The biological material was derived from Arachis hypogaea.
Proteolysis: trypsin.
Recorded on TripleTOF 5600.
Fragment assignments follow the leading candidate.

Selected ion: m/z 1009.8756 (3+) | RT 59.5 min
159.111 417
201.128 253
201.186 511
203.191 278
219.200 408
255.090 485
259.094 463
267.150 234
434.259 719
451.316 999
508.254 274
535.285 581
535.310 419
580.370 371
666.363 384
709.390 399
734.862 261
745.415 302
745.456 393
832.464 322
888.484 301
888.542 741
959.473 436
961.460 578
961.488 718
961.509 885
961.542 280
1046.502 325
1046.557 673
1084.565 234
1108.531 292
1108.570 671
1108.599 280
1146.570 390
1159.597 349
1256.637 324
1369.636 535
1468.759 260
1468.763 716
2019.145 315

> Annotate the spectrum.
451.316 -> y1 +K(+304.21), 580.370 -> y2 +E, 709.390 -> y3 +E, 1159.597 -> y7, 666.363 -> y9^2+ +TA, 434.259 -> b1 +(+304.21)-E, 535.310 -> b2 +T, 832.464 -> b5 +PLS, 961.509 -> b6 +E, 1108.570 -> b7 +F, 1468.763 -> b10 +FNV, 508.254 -> int. FFNV

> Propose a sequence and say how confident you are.
- (+304.21)-ETPLSEFFNVEVTALSSYEEK(+304.21), very strong

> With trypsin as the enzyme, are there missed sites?
None were missed.

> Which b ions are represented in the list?
b1, b2, b5, b6, b7 and b10.

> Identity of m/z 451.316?
Peak at m/z 451.316, assigned y1: the last residue (K), charge 1+.